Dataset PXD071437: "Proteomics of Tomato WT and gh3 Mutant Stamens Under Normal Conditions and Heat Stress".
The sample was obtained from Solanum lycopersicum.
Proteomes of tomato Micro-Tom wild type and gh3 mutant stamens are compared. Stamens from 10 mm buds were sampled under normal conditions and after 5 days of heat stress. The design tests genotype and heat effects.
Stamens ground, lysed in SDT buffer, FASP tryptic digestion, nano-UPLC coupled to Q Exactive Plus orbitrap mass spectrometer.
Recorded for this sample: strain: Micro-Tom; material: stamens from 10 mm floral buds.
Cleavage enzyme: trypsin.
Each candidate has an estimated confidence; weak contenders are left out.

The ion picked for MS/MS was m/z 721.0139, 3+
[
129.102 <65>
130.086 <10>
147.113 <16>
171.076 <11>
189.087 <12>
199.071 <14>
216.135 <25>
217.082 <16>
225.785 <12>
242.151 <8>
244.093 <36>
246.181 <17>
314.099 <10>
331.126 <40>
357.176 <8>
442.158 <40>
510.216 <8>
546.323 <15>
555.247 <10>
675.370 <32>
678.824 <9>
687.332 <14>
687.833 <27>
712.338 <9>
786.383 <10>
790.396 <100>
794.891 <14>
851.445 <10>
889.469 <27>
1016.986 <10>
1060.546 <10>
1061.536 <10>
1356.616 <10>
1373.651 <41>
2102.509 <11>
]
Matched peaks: y1 = 147.113; y2 = 246.181; y5 = 546.323; y6 = 675.370; y7 = 790.396; y8 = 889.469; y10 = 1060.546; y13 = 1373.651; y13^2+ = 687.332; y15^2+ = 794.891; y16^2+ = 851.445; b2 = 217.082; y1-H2O = 129.102; y1-NH3 = 130.086; y13-NH3 = 1356.616; y13-NH3^2+ = 678.824; y15-NH3^2+ = 786.383; b2-H2O = 199.071; b3-H2O = 314.099; b4-H2O = 442.158; b5-H2O = 555.247; a2 = 189.087; int(SK) = 216.135; int(QI) = 242.151; int(DQ) = 244.093; int(SDQ) = 331.126; int(DQI) = 357.176
Rank 1: ESDQISKPSEGNVDESNVVK [almost certain, 99%]
Modifications: none | Molecular formula: C88H145N25O38 | Theoretical neutral mass: 2160.0182 Da | Mass error: +0.8 ppm | Matched intensity: 86% | Bonds covered: 11 of 19 | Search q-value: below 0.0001 | Neutral mass: 2160.020 Da | Residues whose order the peaks leave open: E1-S2, D3-Q4, S6-K7, P8-E10, G11-N12, S16-V18